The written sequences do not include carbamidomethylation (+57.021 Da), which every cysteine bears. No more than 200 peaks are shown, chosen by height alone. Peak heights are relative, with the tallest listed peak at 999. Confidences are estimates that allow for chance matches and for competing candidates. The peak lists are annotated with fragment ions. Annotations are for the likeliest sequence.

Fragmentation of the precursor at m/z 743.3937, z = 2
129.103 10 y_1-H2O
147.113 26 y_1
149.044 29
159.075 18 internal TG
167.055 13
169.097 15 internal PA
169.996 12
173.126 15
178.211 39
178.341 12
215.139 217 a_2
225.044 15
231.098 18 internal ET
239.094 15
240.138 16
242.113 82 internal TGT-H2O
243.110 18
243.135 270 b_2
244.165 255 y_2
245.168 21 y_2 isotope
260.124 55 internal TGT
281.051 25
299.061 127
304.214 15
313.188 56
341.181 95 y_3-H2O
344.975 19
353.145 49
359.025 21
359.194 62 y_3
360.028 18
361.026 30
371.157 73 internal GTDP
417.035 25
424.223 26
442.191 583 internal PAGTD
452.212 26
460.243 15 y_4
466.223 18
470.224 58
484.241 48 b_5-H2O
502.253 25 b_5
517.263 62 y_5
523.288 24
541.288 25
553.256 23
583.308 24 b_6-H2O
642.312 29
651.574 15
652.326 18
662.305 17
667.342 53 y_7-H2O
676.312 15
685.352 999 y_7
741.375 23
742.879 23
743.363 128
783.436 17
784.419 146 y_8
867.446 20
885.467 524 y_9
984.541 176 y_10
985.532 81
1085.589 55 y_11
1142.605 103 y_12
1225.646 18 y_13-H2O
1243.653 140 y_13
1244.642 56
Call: IETGTVTVPAGTDPK
Estimated probability: 99%
Close rivals: none
PTMs: none
Calculated mass: 1484.7722 Da
Precursor mass error: +0.4 ppm
Bond coverage: 12 of 14
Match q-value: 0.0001

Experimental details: Species listed for the study: Spodoptera frugiperda and Trichoplusia ni. The digesting enzyme was trypsin. Where isotope peaks gave a fragment's charge, it was converted to its singly charged m/z.